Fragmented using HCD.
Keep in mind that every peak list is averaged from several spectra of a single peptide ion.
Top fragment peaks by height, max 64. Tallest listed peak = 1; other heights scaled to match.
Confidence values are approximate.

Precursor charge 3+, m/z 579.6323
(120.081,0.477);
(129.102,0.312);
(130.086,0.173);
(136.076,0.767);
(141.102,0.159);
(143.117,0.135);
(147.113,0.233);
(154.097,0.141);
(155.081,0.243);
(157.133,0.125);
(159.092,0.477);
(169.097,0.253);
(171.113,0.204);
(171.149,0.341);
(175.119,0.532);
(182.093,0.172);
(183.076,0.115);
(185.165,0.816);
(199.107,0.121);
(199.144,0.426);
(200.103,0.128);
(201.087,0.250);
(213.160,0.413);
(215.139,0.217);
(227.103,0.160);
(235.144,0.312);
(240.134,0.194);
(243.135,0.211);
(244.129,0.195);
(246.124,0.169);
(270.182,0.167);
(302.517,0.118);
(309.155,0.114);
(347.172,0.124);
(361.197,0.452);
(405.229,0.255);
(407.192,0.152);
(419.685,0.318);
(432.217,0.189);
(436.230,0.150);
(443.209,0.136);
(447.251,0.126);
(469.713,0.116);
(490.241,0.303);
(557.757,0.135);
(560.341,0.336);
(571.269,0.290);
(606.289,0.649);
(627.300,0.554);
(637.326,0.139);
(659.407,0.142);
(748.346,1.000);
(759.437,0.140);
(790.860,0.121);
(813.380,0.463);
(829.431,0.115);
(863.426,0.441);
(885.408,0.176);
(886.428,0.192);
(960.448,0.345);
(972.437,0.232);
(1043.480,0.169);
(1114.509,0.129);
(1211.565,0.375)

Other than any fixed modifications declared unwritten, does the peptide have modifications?
No modifications to list.

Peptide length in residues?
Residues: 16.

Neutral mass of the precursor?
1735.875 Da; that is (m/z − 1.00728) times 3.

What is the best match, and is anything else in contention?
VLEALPAASHPMDVMR
ID confidence: confident

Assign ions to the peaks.
| m/z | ion |
|---|---|
| 175.119 | y1 |
| 185.165 | a2 |
| 213.160 | b2 |
| 240.134 | PAA internal |
| 405.229 | y3 |
| 443.209 | y7++ |
| 557.757 | y10++ |
| 606.289 | y11++ |
| 748.346 | y6 |
| 885.408 | y7 |
| 972.437 | y8 |
| 1043.480 | y9 |
| 1114.509 | y10 |
| 1211.565 | y11 |

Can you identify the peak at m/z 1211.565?
m/z 1211.565 is identified as y11, representing the last 11 residues (PAASHPMDVMR), charge 1+.

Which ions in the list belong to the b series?
b2.

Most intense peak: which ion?
The peak at m/z 748.346 belongs to y6, i.e. the last 6 residues (PMDVMR), charge 1+.

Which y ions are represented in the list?
y1, y3, y6, y7, y8, y9, y10 and y11.